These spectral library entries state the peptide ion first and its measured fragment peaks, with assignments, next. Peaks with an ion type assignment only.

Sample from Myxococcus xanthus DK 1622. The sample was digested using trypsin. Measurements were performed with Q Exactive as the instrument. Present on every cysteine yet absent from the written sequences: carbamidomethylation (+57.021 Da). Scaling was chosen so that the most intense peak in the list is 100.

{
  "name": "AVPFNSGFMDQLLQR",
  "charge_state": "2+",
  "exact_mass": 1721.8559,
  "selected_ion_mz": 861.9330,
  "ions": [[120.081, 46, "imm(F)"], [143.118, 25, "a2"], [169.134, 12, "VP-CO internal"], [171.113, 22, "b2"], [175.119, 57, "y1"], [197.129, 24, "VP internal"], [217.134, 100, "PF-CO internal"], [242.150, 27, "QL internal"], [245.129, 60, "PF internal"], [268.165, 6, "b3"], [303.177, 27, "y2"], [355.233, 7, "QLL internal"], [359.172, 42, "PFN internal"], [416.263, 25, "y3"], [446.205, 13, "PFNS internal"], [529.346, 16, "y4"], [657.403, 45, "y5"], [767.881, 7, "y13-H2O++"], [768.369, 38, "y13-NH3++"], [772.431, 25, "y6"], [776.883, 61, "y13++"], [903.469, 48, "y7"], [1050.543, 35, "y8"], [1107.559, 51, "y9"], [1194.596, 49, "y10"], [1291.609, 31, "y11-NH3"], [1308.637, 92, "y11"], [1455.707, 28, "y12"], [1552.768, 22, "y13"]]
}
Posterior probability: 0.99